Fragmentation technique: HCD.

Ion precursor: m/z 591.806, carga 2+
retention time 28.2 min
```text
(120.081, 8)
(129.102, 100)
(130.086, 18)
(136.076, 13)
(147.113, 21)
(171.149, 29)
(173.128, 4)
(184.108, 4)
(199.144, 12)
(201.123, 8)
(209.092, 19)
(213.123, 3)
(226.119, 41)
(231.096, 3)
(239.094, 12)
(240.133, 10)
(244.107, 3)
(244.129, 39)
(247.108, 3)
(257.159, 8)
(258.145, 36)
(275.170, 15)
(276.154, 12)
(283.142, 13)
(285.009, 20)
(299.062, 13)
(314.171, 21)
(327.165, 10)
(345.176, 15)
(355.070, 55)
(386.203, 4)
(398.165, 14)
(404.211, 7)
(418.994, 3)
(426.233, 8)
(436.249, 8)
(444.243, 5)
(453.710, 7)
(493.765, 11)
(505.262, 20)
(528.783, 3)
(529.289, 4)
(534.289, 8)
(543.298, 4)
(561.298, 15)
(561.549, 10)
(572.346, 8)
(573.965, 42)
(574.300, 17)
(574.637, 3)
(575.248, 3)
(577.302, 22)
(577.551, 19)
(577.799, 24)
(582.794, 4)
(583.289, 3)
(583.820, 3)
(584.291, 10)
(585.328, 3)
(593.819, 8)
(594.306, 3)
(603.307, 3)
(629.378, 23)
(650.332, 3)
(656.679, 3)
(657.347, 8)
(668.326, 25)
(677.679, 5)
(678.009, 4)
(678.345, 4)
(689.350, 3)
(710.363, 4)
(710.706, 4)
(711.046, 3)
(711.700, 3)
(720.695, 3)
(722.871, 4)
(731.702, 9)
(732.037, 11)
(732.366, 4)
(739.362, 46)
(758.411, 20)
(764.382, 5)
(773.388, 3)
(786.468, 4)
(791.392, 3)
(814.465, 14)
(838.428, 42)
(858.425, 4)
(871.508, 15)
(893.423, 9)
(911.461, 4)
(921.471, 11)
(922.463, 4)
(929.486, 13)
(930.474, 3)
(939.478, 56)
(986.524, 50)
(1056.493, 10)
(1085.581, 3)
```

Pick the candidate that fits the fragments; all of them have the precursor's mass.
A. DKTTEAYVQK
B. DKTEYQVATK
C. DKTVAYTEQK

Answer C: DKTVAYTEQK. b and y ions matched: 7 for A, 6 for B and 14 for C.

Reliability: 0.99
Peak labels:
- y1+, 147.113
- y2+, 275.170
- y3+, 404.211
- y4+, 505.262
- y5+, 668.326
- y6+, 739.362
- y7+, 838.428
- y8+, 939.478
- y9++, 534.289
- b2+, 244.129
- b3+, 345.176
- b4+, 444.243
- b5++, 258.145
- b6+, 678.345
- y1-H2O+, 129.102
- y1-NH3+, 130.086
- y2-H2O+, 257.159
- y3-H2O+, 386.203
- y8-H2O+, 921.471
- b2-H2O+, 226.119
- b3-H2O+, 327.165
- b4-H2O+, 426.233
- p-H2O++, 582.794
- p-NH3++, 583.289
- Imm-Y, 136.076